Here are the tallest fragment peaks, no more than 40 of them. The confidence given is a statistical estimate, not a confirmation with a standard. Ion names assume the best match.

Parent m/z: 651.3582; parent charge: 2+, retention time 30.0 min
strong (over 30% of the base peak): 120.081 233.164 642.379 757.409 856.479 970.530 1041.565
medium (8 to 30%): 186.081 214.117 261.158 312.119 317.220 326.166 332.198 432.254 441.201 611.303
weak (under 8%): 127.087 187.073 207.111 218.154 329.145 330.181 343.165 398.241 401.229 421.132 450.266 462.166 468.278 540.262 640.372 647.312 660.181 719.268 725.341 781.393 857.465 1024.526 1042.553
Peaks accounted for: 120.081 = Imm-F, 214.117 = int. NV, 233.164 = a2, 261.158 = b2, 317.220 = y3, 329.145 = int. NVD, 332.198 = b3, 398.241 = int. LANV, 441.201 = int. DPID, 642.379 = y6, 757.409 = y7, 856.479 = y8, 970.530 = y9, 1024.526 = y10-NH3, 1041.565 = y10
Proposed peptides:
  FLANVDPIDVAK, 99%
Calculated mass: 1300.7027 Da; Precursor error: -0.7 ppm; Bond coverage: 6 of 11; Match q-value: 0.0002; From protein: Glucose-6-phosphate isomerase (LOC101502187, A0A1S2XHA3); Location: 185-196; Species: Cicer arietinum

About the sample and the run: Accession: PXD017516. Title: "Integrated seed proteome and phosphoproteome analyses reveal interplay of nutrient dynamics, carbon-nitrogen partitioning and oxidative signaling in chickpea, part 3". Sample source (organism): Cicer arietinum. Protease: trypsin. The mass spectrometer used for acquisition was TripleTOF 6600.